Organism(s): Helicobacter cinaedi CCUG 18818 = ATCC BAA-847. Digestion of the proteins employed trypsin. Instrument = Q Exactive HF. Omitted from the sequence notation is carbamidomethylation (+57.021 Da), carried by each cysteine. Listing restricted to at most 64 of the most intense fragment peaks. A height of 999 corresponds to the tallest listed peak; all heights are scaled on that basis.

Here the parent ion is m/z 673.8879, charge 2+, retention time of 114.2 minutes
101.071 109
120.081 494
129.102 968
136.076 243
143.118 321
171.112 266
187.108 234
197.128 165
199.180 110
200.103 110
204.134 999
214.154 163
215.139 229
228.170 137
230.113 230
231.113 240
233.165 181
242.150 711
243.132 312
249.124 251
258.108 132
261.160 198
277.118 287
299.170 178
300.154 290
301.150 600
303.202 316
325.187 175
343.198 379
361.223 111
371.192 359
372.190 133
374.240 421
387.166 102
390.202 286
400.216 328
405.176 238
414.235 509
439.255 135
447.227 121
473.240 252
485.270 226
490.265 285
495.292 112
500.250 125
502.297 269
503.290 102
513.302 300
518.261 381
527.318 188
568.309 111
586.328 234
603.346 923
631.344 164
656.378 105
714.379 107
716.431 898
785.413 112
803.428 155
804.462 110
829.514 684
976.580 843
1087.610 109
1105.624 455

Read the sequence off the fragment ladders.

The precursor sits at m/z 673.8879 with charge 2+, so the neutral mass is 1345.761 Da.

Starting from water plus a proton (19.018), the y series reads from the C-terminus:
y2 204.134: +185.116 = maybe G + K; order not shown
y3 303.202: +99.068 = V
y4 374.240: +71.038 = A
y5 502.297: +128.057 = Q
y6 603.346: +101.049 = T
y7 716.431: +113.085 = L/I
y8 829.514: +113.083 = L/I
y9 976.580: +147.066 = F
y10 1105.624: +129.044 = E
Gap between the last y ion and the whole peptide (MH+): 241.14 = maybe L/I + Q; order not shown

The b series is read from the N-terminus and starts from a proton (1.007):
b ion 242.150: +241.143 = maybe L/I + Q; order not shown
b ion 371.192: +129.042 = E
b ion 518.261: +147.069 = F
b ion 631.344: +113.083 = L/I

Result: <241.143>EFLLTQAV<185.116>, incomplete where a mass is shown. L stands for leucine or isoleucine, which have the same mass.

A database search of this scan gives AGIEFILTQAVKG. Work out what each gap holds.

241.143 = AGI (calculated 241.143)
185.116 = KG (calculated 185.116)
Its calculated mass is 1345.761 Da, and the precursor gives 1345.761.

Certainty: 99%
Peak assignments: {"a2": 101.071, "immonium F": 120.081, "GI-CO internal": 143.118, "GI internal": 171.112, "y2-NH3": 187.108, "LT-H2O internal": 197.128, "QA internal": 200.103, "y2": 204.134, "a3": 214.154, "LT internal": 215.139, "VK internal": 228.170, "TQ internal": 230.113, "FI-CO internal": 233.165, "b3": 242.150, "IE internal": 243.132, "EF-CO internal": 249.124, "FI internal": 261.160, "EF internal": 277.118, "QAV internal": 299.170, "GIE internal": 300.154, "TQA internal": 301.150, "y3": 303.202, "a4": 343.198, "b4": 371.192, "IEF-H2O internal": 372.190, "y4": 374.240, "IEF internal": 390.202, "TQAV internal": 400.216, "LTQA internal": 414.235, "GIEF internal": 447.227, "y5-NH3": 485.270, "a5": 490.265, "b5-H2O": 500.250, "y5": 502.297, "IEFI internal": 503.290, "b5": 518.261, "y6": 603.346, "b6": 631.344, "y7": 716.431, "y8": 829.514, "y9": 976.580, "y10-H2O": 1087.610, "y10": 1105.624}